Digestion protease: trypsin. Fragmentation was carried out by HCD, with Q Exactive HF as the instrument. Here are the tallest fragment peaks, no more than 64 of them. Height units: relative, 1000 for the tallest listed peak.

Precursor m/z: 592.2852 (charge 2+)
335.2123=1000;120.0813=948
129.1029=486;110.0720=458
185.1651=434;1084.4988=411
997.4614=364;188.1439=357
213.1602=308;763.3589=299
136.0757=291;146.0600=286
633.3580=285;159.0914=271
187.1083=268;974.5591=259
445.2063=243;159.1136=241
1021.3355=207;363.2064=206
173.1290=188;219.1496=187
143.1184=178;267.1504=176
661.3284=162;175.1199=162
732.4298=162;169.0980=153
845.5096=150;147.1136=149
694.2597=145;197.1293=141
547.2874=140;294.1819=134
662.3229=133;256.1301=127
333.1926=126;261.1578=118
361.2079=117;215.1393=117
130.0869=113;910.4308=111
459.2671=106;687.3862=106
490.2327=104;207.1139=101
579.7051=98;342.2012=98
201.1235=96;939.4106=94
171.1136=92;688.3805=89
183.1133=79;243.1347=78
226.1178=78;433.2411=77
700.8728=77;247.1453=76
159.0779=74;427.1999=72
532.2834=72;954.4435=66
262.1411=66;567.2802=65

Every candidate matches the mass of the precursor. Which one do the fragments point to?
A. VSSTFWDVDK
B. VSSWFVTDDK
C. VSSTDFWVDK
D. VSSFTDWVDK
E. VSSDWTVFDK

The peptide is VSSFTDWVDK (D). Matching b and y ions: 8 for A, 6 for B, 8 for C, 10 for D and 6 for E.

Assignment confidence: 0.99
Ions assigned:
m/z 120.0813: Imm-F
m/z 129.1029: y1-H2O
m/z 1084.4988: y9
m/z 997.4614: y8
m/z 763.3589: y6
m/z 159.0914: Imm-W
m/z 187.1083: b2
m/z 159.1136: a2
m/z 169.0980: b2-H2O
m/z 147.1136: y1
m/z 547.2874: y4
m/z 662.3229: y5
m/z 256.1301: b3-H2O
m/z 361.2079: y3
m/z 130.0869: y1-NH3
m/z 910.4308: y7
m/z 490.2327: y8-H2O 2+
m/z 262.1411: y2